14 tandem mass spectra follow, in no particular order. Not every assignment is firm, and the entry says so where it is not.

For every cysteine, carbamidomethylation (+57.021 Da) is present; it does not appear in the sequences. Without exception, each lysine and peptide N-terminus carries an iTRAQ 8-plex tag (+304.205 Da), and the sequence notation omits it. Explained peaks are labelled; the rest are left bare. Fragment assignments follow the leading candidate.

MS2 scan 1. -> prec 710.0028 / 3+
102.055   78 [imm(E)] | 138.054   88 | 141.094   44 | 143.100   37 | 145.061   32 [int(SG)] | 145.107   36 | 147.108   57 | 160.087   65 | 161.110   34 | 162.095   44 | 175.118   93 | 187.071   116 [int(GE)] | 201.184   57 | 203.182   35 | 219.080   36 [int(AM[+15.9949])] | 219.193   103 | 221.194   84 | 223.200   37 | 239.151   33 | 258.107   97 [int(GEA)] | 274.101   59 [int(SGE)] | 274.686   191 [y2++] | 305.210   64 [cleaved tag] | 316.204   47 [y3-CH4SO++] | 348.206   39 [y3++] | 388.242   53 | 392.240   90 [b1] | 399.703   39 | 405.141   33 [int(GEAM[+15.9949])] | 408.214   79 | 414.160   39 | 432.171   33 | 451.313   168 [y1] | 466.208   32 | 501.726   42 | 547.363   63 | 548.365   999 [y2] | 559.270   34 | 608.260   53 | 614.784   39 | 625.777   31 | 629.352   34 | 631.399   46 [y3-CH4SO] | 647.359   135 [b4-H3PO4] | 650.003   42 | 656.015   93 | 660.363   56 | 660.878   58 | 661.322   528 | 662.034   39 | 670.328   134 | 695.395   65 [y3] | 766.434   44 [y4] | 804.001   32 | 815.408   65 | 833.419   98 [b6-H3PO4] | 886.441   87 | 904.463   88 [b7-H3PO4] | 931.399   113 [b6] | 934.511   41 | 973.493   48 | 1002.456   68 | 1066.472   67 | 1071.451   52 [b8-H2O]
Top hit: SSS[+79.9663]VGEASSGEAM[+15.9949]PK
Posterior probability: 60%
Not ruled out: SS[+79.9663]SVGEASSGEAM[+15.9949]PK (confidence 35%)
Same sequence; the site is what is uncertain.

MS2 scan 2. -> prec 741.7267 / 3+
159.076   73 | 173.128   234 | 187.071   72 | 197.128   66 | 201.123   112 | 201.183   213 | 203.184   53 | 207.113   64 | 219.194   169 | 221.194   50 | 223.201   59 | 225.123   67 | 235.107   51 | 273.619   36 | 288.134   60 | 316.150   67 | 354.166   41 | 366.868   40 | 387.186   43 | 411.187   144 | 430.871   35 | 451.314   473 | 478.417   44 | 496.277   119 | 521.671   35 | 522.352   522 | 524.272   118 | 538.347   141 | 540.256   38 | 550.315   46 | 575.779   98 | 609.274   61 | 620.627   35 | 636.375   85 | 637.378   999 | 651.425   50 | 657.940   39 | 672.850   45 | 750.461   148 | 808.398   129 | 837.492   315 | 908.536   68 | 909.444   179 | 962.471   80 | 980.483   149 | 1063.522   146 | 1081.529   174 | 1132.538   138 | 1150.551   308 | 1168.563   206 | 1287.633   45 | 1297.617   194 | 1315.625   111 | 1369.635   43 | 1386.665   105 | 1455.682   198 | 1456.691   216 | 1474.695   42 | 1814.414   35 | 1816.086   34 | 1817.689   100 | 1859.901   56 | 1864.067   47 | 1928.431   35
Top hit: no peptide assigned

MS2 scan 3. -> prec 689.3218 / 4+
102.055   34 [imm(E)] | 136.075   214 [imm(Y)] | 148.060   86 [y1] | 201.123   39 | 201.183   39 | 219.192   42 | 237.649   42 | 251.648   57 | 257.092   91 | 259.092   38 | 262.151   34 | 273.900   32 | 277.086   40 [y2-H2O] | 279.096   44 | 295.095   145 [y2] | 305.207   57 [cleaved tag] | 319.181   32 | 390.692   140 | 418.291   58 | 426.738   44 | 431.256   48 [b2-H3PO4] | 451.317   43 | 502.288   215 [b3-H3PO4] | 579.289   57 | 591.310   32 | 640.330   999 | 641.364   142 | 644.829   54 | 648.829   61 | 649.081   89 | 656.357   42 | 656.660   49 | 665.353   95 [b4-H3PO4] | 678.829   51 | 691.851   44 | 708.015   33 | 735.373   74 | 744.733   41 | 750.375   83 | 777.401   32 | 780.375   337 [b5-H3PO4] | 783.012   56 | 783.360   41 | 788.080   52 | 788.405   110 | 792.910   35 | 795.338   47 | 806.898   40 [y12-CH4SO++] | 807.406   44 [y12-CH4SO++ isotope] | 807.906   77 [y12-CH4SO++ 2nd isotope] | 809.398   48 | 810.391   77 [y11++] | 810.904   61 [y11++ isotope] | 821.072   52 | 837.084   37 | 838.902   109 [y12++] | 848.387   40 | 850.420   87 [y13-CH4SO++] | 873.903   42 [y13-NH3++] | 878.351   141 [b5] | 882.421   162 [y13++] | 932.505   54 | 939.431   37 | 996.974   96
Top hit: GS[+79.9663]AYDLSGPSKDHVDELM[+15.9949]E
Posterior probability: 99%
Not ruled out: nothing close
Chemical formula: C100[13C]14H181N28[15N]2O44PS

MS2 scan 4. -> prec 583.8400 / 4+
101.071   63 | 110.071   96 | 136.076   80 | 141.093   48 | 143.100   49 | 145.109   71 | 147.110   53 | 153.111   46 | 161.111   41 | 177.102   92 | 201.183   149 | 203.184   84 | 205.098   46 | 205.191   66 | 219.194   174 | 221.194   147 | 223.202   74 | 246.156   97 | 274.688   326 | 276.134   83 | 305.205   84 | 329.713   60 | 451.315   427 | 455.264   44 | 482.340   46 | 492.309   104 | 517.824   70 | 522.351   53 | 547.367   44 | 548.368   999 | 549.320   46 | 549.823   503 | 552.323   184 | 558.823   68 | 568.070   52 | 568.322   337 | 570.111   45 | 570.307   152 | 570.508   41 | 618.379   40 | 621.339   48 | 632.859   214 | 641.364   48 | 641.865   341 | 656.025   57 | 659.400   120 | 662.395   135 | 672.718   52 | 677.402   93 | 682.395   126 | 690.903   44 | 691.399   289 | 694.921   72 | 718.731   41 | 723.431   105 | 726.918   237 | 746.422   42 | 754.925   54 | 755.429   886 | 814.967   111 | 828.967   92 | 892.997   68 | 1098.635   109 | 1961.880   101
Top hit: unknown

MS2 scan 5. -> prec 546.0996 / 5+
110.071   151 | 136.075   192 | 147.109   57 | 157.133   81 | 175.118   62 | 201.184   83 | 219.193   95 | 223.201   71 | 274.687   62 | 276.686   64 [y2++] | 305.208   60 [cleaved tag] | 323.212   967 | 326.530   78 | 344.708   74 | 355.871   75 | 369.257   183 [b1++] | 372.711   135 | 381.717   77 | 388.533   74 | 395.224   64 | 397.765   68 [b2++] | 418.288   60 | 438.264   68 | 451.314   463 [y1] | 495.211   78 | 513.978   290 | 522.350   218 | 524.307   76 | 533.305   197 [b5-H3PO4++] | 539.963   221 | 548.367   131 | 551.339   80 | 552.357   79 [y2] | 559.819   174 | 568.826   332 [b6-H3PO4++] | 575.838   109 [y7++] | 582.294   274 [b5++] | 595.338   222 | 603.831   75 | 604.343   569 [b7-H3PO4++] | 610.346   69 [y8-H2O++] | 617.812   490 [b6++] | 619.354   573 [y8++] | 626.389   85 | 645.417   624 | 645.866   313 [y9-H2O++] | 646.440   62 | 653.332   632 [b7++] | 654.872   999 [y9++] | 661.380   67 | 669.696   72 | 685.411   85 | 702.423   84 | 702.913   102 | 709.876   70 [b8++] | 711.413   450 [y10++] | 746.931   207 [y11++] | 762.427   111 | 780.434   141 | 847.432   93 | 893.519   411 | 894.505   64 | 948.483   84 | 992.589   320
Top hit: KGSS[+79.9663]DAALASIREEATK
Posterior probability: 50%
Not ruled out: KGS[+79.9663]SDAALASIREEATK (confidence 50%)
Same sequence; the site is what is uncertain.

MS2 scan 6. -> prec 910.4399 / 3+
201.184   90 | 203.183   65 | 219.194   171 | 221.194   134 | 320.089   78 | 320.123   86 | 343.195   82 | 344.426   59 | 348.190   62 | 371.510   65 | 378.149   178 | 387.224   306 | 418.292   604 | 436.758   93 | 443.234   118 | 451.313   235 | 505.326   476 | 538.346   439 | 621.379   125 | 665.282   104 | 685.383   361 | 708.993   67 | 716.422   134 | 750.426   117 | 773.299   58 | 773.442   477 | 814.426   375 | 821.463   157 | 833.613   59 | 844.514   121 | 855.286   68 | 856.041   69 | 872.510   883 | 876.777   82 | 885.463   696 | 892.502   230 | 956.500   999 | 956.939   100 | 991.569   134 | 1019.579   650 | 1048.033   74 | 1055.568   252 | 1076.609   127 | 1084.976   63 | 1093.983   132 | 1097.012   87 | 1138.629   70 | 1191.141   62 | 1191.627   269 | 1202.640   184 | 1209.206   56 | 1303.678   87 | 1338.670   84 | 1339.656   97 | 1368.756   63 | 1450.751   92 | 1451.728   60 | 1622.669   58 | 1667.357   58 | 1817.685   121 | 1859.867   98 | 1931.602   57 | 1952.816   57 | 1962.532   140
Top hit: no confident match

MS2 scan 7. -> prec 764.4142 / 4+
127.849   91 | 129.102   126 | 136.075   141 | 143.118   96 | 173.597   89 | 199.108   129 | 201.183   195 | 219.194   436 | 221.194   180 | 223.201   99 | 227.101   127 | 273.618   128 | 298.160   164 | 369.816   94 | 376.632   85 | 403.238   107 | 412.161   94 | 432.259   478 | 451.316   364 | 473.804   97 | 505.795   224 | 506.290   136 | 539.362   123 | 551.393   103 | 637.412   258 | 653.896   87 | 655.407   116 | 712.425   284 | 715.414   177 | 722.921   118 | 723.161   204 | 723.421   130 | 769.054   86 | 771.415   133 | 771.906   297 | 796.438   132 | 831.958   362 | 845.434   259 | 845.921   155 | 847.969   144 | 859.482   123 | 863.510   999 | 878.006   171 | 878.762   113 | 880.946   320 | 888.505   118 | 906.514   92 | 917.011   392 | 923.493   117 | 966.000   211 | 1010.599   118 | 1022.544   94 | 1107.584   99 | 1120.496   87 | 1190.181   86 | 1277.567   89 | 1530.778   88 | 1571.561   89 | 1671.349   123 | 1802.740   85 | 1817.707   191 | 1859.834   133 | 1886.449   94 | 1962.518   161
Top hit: no confident match

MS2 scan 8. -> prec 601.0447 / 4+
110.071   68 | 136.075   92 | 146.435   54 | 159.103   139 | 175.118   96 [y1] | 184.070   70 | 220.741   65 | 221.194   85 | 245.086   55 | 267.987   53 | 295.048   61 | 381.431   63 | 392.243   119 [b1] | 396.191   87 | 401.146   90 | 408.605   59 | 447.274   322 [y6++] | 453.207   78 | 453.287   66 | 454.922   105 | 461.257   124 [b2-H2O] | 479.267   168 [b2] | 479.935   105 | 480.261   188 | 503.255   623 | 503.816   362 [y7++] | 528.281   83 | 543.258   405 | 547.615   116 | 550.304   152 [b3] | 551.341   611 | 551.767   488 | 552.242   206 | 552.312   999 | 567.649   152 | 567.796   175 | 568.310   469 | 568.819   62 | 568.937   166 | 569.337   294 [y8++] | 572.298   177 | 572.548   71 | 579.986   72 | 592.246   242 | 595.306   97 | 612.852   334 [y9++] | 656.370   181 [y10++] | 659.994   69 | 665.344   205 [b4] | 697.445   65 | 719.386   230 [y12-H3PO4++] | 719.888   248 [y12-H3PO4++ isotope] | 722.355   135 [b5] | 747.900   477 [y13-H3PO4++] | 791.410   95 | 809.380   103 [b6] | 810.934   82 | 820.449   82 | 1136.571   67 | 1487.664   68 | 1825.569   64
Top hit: SSADGSGGS[+79.9663]SSMLASGAKR
Posterior probability: 85%
Not ruled out: SSADGSGGSS[+79.9663]SMLASGAKR (confidence 10%)
Same sequence; the site is what is uncertain.
Chemical formula: C79[13C]14H162N29[15N]2O38PS

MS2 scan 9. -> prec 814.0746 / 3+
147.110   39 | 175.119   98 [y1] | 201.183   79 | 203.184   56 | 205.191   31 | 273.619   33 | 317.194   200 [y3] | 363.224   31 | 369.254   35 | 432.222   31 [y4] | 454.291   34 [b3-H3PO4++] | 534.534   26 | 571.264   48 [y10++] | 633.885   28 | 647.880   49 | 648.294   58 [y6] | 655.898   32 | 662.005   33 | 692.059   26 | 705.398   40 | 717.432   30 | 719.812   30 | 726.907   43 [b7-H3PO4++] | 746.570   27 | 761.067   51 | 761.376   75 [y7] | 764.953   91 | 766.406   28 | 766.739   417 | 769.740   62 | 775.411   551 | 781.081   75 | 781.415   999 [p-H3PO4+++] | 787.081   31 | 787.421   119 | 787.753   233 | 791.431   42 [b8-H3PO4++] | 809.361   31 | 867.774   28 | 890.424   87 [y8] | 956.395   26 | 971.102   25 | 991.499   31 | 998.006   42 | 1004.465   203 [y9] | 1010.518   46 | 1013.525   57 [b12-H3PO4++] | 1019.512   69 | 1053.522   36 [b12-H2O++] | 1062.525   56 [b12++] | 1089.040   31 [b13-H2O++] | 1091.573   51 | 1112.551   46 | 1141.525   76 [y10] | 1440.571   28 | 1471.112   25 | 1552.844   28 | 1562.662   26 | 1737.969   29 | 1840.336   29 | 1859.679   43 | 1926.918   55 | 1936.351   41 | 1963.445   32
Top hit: KTS[+79.9663]FFHNELSEDAAR
Posterior probability: 70%
Not ruled out: KT[+79.9663]SFFHNELSEDAAR (confidence 25%)
Same sequence; the site is what is uncertain.

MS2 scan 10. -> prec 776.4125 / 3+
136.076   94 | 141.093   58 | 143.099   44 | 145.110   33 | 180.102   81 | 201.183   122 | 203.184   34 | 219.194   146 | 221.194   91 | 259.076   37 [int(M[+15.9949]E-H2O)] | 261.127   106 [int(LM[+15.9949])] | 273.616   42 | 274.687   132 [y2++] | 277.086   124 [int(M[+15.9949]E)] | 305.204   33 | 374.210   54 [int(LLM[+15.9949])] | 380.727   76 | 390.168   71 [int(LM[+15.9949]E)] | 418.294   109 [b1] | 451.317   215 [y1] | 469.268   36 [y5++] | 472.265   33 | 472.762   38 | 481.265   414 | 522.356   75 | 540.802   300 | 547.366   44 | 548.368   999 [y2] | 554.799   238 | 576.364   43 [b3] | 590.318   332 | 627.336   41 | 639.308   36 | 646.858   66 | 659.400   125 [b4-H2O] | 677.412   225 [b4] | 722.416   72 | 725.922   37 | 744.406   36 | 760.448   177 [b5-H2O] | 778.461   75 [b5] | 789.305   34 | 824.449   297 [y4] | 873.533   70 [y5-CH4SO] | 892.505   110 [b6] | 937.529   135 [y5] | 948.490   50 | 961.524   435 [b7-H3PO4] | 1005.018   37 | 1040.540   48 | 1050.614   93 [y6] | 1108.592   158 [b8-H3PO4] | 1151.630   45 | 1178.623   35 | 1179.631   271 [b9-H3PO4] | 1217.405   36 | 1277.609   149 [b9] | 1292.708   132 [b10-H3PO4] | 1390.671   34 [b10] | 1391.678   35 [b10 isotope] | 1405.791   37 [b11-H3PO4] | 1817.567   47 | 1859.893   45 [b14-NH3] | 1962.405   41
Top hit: LGTTTNS[+79.9663]FALLM[+15.9949]EPK
Posterior probability: 98%
Not ruled out: nothing close
Chemical formula: C86[13C]14H168N23[15N]2O33PS

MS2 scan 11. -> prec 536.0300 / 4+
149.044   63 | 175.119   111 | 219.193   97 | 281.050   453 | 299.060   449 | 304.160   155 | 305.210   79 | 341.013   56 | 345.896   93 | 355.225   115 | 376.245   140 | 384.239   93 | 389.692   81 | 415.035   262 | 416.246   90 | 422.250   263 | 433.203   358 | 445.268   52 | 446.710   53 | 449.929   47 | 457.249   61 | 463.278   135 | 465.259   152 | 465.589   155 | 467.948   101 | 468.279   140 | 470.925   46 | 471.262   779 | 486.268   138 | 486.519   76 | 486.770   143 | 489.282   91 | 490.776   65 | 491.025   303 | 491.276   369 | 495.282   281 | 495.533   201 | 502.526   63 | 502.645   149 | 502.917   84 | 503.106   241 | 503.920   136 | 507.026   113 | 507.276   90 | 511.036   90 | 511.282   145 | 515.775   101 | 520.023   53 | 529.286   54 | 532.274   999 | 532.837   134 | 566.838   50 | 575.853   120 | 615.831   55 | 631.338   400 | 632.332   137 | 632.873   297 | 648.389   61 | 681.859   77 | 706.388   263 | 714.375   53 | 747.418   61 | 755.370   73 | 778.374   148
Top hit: unassigned

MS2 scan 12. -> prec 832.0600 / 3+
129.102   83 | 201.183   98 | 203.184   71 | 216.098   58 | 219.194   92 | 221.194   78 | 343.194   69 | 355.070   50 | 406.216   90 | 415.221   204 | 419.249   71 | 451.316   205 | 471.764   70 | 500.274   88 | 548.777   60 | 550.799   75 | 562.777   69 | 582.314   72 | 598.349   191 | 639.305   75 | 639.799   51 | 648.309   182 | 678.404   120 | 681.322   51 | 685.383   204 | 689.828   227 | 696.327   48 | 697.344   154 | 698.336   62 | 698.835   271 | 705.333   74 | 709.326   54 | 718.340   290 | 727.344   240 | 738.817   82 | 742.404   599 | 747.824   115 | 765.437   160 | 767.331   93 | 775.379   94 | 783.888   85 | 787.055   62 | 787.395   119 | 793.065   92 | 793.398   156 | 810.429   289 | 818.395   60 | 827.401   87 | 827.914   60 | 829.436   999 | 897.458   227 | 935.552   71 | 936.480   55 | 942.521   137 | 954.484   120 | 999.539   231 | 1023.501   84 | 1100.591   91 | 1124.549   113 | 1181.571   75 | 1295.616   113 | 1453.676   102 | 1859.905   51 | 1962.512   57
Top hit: unassigned

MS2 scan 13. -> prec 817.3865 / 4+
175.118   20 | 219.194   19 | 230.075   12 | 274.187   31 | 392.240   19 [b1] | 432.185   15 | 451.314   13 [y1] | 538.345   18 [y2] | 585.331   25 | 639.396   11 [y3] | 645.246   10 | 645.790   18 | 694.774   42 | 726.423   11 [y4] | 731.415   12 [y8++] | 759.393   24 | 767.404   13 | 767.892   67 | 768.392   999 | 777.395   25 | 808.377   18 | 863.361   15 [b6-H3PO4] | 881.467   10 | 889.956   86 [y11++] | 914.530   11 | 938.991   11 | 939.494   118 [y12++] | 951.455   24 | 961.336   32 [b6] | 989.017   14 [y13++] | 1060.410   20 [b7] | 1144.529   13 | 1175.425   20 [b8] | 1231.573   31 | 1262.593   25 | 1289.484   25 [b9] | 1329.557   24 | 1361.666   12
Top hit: SGDS[+79.9663]DDVDNVVSDDKDTSSTSK isolated at M+1
Posterior probability: 90%
Not ruled out: S[+79.9663]GDSDDVDNVVSDDKDTSSTSK isolated at M+1 (confidence 10%)
Same sequence; the site is what is uncertain.
Chemical formula: C108[13C]21H214N34[15N]3O58P

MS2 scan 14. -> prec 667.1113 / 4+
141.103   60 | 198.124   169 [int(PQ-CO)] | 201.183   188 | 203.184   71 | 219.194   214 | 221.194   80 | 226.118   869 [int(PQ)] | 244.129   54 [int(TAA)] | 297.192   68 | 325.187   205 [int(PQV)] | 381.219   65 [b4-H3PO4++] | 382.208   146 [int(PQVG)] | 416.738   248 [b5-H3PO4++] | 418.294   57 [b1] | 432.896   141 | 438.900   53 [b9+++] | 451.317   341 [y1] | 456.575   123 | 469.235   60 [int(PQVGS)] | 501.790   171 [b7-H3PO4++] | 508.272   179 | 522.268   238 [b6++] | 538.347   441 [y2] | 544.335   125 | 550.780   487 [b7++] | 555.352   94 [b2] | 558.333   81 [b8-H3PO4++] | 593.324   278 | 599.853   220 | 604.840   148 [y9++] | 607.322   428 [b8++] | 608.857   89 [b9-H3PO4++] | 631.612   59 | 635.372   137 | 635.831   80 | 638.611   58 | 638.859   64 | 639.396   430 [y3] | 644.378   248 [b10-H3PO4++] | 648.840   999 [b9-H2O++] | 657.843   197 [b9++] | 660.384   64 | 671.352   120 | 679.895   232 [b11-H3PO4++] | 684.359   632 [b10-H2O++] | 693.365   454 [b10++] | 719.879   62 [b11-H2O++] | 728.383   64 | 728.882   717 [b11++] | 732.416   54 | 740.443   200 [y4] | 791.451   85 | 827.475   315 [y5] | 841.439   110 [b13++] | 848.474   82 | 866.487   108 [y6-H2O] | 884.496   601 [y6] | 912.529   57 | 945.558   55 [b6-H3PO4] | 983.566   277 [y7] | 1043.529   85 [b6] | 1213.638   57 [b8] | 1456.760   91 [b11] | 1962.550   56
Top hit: LHHS[+79.9663]AIGITAAPQVGSTTSK isolated at M+1
Posterior probability: 99%
Not ruled out: nothing close
Chemical formula: C99[13C]14H191N32[15N]2O37P

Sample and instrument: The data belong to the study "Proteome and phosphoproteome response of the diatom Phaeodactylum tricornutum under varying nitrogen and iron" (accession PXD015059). Origin (species): Phaeodactylum tricornutum. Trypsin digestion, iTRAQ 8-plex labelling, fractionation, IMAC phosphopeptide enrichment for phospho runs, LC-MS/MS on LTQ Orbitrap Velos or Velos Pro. The experiment used LTQ Orbitrap Velos as its mass spectrometer.